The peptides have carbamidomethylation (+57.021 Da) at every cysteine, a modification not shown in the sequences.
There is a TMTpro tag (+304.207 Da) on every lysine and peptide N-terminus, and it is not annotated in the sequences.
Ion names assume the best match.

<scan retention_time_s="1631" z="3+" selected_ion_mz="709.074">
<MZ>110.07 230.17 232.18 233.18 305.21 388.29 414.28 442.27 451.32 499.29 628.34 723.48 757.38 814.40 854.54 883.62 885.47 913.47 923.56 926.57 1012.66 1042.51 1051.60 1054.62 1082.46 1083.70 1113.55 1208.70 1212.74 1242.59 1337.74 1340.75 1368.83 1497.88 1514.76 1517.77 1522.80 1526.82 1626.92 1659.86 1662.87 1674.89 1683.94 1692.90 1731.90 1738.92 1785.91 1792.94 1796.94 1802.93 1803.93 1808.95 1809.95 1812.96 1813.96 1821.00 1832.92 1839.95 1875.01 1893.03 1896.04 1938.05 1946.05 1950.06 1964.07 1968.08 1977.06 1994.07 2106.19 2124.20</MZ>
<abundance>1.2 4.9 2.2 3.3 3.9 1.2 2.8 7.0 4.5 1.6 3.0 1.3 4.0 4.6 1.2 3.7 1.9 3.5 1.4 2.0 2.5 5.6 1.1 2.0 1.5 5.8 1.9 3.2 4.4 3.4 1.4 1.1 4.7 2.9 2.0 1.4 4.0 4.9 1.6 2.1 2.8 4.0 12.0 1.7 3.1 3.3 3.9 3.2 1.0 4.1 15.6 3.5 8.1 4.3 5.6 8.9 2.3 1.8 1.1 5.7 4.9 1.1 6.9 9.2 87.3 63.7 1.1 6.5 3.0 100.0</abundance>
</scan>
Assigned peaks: [(110.07, "imm(H)"), (305.21, "whole tag"), (414.28, "a1"), (442.27, "b1"), (451.32, "y1"), (499.29, "b2"), (628.34, "b3"), (757.38, "b4"), (814.40, "b5"), (883.62, "y2"), (885.47, "a6"), (913.47, "b6"), (1012.66, "y3"), (1042.51, "b7"), (1083.70, "y4"), (1113.55, "b8"), (1212.74, "y5"), (1242.59, "b9"), (1368.83, "y7"), (1497.88, "y8"), (1626.92, "y9"), (1674.89, "b10"), (1683.94, "y10")]
Putative peptide: HGEEGVEAEKK
Probability: 0.99
Alternative assignments: nothing close
PTMs: only the fixed ones | Formula: C74[13C]21H156N18[15N]6O29 | Measured neutral mass: 2124.200 Da

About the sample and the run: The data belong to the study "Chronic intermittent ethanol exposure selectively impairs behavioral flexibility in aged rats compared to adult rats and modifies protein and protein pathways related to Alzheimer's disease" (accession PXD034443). The sample was prepared from Rattus norvegicus. The digesting enzyme was trypsin. Which instrument? Q Exactive HF.